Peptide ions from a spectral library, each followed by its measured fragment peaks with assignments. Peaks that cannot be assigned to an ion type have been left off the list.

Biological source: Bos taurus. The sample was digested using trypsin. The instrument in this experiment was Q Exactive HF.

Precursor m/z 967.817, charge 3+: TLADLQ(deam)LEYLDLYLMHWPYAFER
    201.123	14.7 internal DL-CO
    215.139	85.3 b2
    229.119	17.0 internal DL
    243.133	21.7 internal LQ(deam)
    286.176	12.0 b3
    300.155	25.2 internal LAD
    383.192	20.1 b4-H2O
    392.180	17.3 internal YLD
    401.203	35.5 b4
    406.195	12.0 internal LEY
    496.278	11.4 b5-H2O
    514.283	11.7 b5
    643.337	9.6 b6
    685.335	8.9 y5
    782.383	100.0 y6
    813.399	22.9 y12^2+
    870.909	8.0 y13^2+
    871.406	10.3 y13^2+ M+1
    927.449	12.6 y14^2+
    950.461	7.6 y7-H2O
    1008.985	35.5 y15^2+
    1064.501	17.0 y16-H2O^2+
    1073.518	26.9 y16^2+
    1105.527	53.1 y8
    1130.045	26.7 y17^2+
    1130.554	47.2 y17^2+ M+1
    1185.579	15.4 y18-H2O^2+
    1186.059	10.2 y18-NH3^2+
    1194.577	35.3 y18^2+
    1236.554	42.1 y9
    1251.109	13.2 y19^2+
    1308.628	19.2 y20^2+
    1335.153	7.6 y21-H2O^2+
    1344.145	30.9 y21^2+
    1349.651	45.5 y10
    1512.715	25.2 y11
    1625.772	14.7 y12
    1740.809	23.5 y13
    1853.887	13.4 y14
How sure: good, 90%